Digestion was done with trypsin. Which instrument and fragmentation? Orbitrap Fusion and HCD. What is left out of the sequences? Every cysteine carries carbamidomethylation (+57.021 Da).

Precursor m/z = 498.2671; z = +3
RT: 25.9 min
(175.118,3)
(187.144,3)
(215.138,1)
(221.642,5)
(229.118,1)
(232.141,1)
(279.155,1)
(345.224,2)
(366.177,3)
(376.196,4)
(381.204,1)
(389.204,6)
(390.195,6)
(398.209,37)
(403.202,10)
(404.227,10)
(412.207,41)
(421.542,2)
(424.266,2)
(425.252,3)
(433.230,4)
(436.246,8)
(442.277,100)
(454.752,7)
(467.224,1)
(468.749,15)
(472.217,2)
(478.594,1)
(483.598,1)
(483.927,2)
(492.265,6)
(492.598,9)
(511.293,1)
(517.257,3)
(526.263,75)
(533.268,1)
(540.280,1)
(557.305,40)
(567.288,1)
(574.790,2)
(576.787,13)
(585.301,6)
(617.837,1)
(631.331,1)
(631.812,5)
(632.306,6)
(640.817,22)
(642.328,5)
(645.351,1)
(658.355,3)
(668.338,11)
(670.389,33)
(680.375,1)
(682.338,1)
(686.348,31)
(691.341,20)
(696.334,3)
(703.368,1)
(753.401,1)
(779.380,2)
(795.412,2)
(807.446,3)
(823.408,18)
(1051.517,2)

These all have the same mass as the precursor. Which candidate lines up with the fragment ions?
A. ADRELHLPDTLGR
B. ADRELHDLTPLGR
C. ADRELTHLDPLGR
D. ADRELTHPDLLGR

Select C (ADRELTHLDPLGR). b and y ion matches: 10 for A, 13 for B, 22 for C and 15 for D.

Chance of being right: 99%
Fragment assignments: y1 at 175.118; internal LT-CO at 187.144; internal LT at 215.138; y4^2 at 221.642; internal LD at 229.118; y2 at 232.141; y5^2 at 279.155; y3 at 345.224; internal HLD at 366.177; b7-H2O^2 at 403.202; y7^2 at 404.227; b7^2 at 412.207; y4-H2O at 424.266; y4-NH3 at 425.252; y11^3 at 436.246; y4 at 442.277; y8^2 at 454.752; internal THLD at 467.224; b8^2 at 468.749; b4 at 472.217; parent-H2O^3 at 492.265; parent-H2O^3+i at 492.598; y9^2 at 511.293; b9-H2O^2 at 517.257; b9^2 at 526.263; y5-NH3 at 540.280; y5 at 557.305; b5-H2O at 567.288; b10^2 at 574.790; b5 at 585.301; b11^2 at 631.331; y11-NH3^2 at 645.351; a6 at 658.355; b6-H2O at 668.338; y6 at 670.389; b6 at 686.348; a7 at 795.412; y7 at 807.446; b7 at 823.408; b9 at 1051.517